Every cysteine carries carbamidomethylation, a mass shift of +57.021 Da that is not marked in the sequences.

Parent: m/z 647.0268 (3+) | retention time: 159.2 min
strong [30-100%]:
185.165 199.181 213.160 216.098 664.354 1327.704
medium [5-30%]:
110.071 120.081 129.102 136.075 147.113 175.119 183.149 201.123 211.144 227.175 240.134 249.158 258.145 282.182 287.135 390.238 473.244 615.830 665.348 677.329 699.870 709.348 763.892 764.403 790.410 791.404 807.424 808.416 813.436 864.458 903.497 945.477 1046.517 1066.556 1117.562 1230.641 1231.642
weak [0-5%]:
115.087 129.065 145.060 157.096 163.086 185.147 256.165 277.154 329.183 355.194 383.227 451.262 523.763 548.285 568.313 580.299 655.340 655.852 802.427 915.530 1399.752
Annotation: 175.119: y1, 451.262: y3, 580.299: y4, 709.348: y5, 808.416: y6, 945.477: y7, 473.244: y7^2, 1046.517: y8, 523.763: y8^2, 1117.562: y9, 1230.641: y10, 615.830: y10^2, 1327.704: y11, 664.354: y11^2, 699.870: y12^2, 763.892: y14^2, 807.424: y15^2, 213.160: b2, 790.410: y6-H2O, 791.404: y6-NH3, 655.340: y11-H2O^2, 655.852: y11-NH3^2, 185.165: a2, 129.065: int GA, 145.060: int SG, 183.149: int PL-CO, 201.123: int LS, 211.144: int PL, 216.098: int SGA, 240.134: int AAP, 249.158: int YL-CO, 258.145: int LSG, 277.154: int YL, 282.182: int APL, 287.135: int SGAA, 329.183: int LSGA, 383.227: int PLAT, 110.071: immonium H, 136.075: immonium Y, 1231.642: y10 iso1
ID: VILSGAAPLATHVEEYLR
Probability: 0.99
Modified residues: none; Chemical formula: C88H143N23O26; Share of listed intensity explained: 73%; Backbone bonds with an ion: 14 of 17; Precursor neutral mass: 1938.059 Da; Order not shown by the fragments: V1-I2, G5-A6, Y16-L17
Probably co-isolated: IIYLLECLQK, 2+, precursor 646.87. Ions: 147.113: y1, 227.175: b2, 390.238: b3, 548.285: y4, 677.329: y5, 903.497: y7, 1066.556: y8

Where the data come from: Proteolysis: trypsin. The spectra were recorded on Q Exactive.